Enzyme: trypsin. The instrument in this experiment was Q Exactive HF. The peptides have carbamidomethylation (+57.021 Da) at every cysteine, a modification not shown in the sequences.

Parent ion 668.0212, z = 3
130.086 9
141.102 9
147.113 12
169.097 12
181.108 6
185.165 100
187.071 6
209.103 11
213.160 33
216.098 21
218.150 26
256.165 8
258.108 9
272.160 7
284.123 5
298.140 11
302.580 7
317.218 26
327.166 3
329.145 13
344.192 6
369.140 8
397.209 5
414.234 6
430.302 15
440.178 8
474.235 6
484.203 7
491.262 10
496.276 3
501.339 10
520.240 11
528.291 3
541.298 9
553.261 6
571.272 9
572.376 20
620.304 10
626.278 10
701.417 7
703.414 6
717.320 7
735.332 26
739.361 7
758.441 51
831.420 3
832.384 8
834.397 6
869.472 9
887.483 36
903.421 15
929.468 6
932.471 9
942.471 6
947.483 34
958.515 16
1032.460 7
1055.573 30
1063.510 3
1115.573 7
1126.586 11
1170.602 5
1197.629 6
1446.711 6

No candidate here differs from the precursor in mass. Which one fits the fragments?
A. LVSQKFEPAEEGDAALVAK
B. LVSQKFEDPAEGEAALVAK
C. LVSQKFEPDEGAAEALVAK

B = LVSQKFEDPAEGEAALVAK.

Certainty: confident, 99%
Fragment matches: 147.113 [y1 +K], 218.150 [y2 +A], 317.218 [y3 +V], 430.302 [y4 +L], 501.339 [y5 +A], 572.376 [y6 +A], 701.417 [y7 +E], 758.441 [y8 +G], 887.483 [y9 +E], 958.515 [y10 +A], 1055.573 [y11 +P], 528.291 [y11^2], 1170.602 [y12 +D], 1446.711 [y14 +FE], 213.160 [b2 +LV], 703.414 [b6], 947.483 [b8 +ED], 1115.573 [b10 +PA], 130.086 [y1-NH3], 869.472 [y9-H2O], 929.468 [b8-H2O], 185.165 [a2], 141.102 [internal PA-CO], 169.097 [internal PA], 187.071 [internal EG], 216.098 [internal SQ], 256.165 [internal AAL], 258.108 [internal AEG], 284.123 [internal DPA], 298.140 [internal PAE], 329.145 [internal GEAA], 344.192 [internal SQK], 484.203 [internal PAEGE], 491.262 [internal SQKF], 520.240 [internal KFED]